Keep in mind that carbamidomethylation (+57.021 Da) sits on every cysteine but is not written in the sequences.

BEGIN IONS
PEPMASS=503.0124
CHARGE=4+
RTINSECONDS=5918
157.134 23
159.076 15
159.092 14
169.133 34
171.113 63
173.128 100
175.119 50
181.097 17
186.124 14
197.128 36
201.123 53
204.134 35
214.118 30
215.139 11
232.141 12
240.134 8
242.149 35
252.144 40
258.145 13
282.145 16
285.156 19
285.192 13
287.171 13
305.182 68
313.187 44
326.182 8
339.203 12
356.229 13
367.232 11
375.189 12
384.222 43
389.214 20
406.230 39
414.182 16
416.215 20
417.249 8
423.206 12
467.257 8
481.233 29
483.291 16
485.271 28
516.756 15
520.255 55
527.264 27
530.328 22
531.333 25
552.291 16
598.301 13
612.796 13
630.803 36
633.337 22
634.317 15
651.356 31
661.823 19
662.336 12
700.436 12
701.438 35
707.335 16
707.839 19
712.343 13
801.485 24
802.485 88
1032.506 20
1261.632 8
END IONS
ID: AVAAAVLGDGNAVEFVPTTGK plus a sodium ion in place of a proton (+21.982 Da), site not determined (prob. 0.90)
Protein: Glutamate/glutamine/aspartate/asparagine ABC transporter, periplasmic substrate-binding protein (SPO0519, Q5LW24) | Position in protein: 106-126 | Protein's organism: Ruegeria pomeroyi
Assignments:
- b2, 171.113
- y2-H2O, 186.124
- y2, 204.134
- int. AAA, 214.118
- b3, 242.149
- y5 2+, 252.144
- int. NAV, 285.156
- a4, 285.192
- y3-H2O, 287.171
- y3, 305.182
- b4, 313.187
- a5, 356.229
- b5, 384.222
- y4, 406.230
- b6, 483.291
- y5-H2O, 485.271
- y14 2+, 707.335
- y14 2+ isotope, 707.839
- b12, 1032.506

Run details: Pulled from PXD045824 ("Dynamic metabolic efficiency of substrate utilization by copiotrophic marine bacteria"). Organisms in this study: Alteromonas macleodii and Ruegeria pomeroyi DSS-3. Sample details: strain: DSS-3; material: cells; medium: acetate. Digestion enzyme: trypsin. Measurements were performed with Orbitrap Fusion as the instrument.